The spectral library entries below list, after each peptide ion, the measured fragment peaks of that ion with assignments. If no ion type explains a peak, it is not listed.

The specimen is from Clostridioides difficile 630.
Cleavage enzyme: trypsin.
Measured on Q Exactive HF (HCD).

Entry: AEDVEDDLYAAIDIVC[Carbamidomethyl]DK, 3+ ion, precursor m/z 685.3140
- 1167.574   8 "y10"
- 1121.462   3 "b10"
- 1050.442   3 "b9"
- 1004.506   23 "y9"
- 933.469   30 "y8"
- 887.370   19 "b8"
- 869.348   3 "b8-H2O"
- 862.434   33 "y7"
- 859.364   3 "a8"
- 774.288   13 "b7"
- 756.273   3 "b7-H2O"
- 749.350   75 "y6"
- 634.323   28 "y5"
- 544.229   4 "b5"
- 521.239   41 "y4"
- 473.191   3 "int. EDVE"
- 459.173   3 "int. DVED"
- 422.171   52 "y3"
- 415.183   8 "b4"
- 387.188   4 "a4"
- 375.136   4 "int. VC[Carbamidomethyl]D"
- 371.192   3 "int. AAID"
- 360.105   8 "int. EDD"
- 344.146   10 "int. EDV"
- 342.093   3 "int. EDD-H2O"
- 328.188   4 "int. DIV"
- 316.113   26 "b3"
- 300.156   10 "int. AID"
- 276.066   4 "int. C[Carbamidomethyl]D"
- 262.139   14 "y2"
- 235.109   4 "int. YA"
- 229.119   17 "int. VE"
- 207.113   3 "int. YA-CO"
- 201.123   14 "int. VE-CO"
- 201.088   19 "b2"
- 173.093   20 "a2"
- 147.113   8 "y1"
- 136.076   100 "immonium Y"
- 130.086   3 "y1-NH3"
- 129.103   16 "y1-H2O"
- 102.056   11 "immonium E"
Confidence: confident, 99%

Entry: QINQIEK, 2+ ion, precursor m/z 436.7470
- 727.390   16 "y6-NH3"
- 708.366   14 "b6-H2O"
- 614.307   20 "y5-NH3"
- 579.318   18 "b5-H2O"
- 500.275   14 "y4-NH3"
- 466.241   41 "b4-H2O"
- 427.740   59 "p-H2O 2+"
- 389.239   21 "y3"
- 364.199   14 "y6-NH3 2+"
- 356.195   28 "b3"
- 339.168   21 "b3-NH3"
- 338.183   14 "b3-H2O"
- 276.155   27 "y2"
- 258.145   45 "y2-H2O"
- 242.150   19 "b2"
- 225.124   15 "b2-NH3"
- 224.139   17 "b2-H2O"
- 214.155   31 "a2"
- 147.113   74 "y1"
- 130.087   59 "y1-NH3"
- 129.103   100 "y1-H2O"
- 102.056   12 "immonium E"
- 101.071   24 "a1"
Confidence: confident, 99%

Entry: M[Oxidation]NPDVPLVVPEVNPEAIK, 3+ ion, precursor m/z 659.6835
- 1095.607   4 "y10"
- 996.537   100 "y9"
- 899.487   17 "y8"
- 882.441   31 "b8"
- 865.408   4 "b8-NH3"
- 854.439   3 "a8"
- 818.438   8 "b8-CH4SO"
- 783.369   48 "b7"
- 770.440   27 "y7"
- 766.344   7 "b7-NH3"
- 755.376   3 "a7"
- 670.285   8 "b6"
- 573.234   44 "b5"
- 557.329   37 "y5"
- 556.209   12 "b5-NH3"
- 545.238   5 "a5"
- 522.291   4 "int. PDVPL"
- 498.773   45 "y9 2+"
- 474.169   16 "b4"
- 440.216   15 "int. PEVN"
- 412.180   4 "int. NPEA"
- 411.224   4 "int. PEAI"
- 409.281   3 "int. VPLV"
- 331.234   8 "y3"
- 326.172   9 "int. VPE"
- 312.156   9 "int. PDV"
- 310.214   9 "int. VPL"
- 298.141   13 "int. PEA"
- 262.086   15 "b2"
- 260.196   3 "y2"
- 227.103   38 "int. PE"
- 213.087   8 "int. PD"
- 212.103   3 "int. NP"
- 211.144   3 "int. PL"
- 199.108   20 "int. PE-CO"
- 147.113   11 "y1"
- 130.086   4 "y1-NH3"
- 129.102   12 "y1-H2O"
- 102.055   3 "immonium E"
Confidence: confident, 99%

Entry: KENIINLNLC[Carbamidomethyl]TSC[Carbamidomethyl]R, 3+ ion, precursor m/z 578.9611
- 939.527   15 "b8"
- 922.501   8 "b8-NH3"
- 910.385   30 "y7"
- 893.362   15 "y7-NH3"
- 825.481   20 "b7"
- 796.346   39 "y6"
- 712.403   34 "b6"
- 695.374   18 "b6-NH3"
- 683.261   100 "y5"
- 666.240   7 "y5-NH3"
- 598.358   19 "b5"
- 570.362   6 "a5"
- 523.229   87 "y4"
- 485.270   39 "b4"
- 468.248   7 "b4-NH3"
- 455.266   7 "int. NIIN"
- 422.182   35 "y3"
- 258.147   7 "b2"
- 240.133   8 "b2-H2O"
- 175.119   18 "y1"
- 133.043   36 "immonium C(cam)"
- 102.056   18 "immonium E"
Confidence: confident, 99%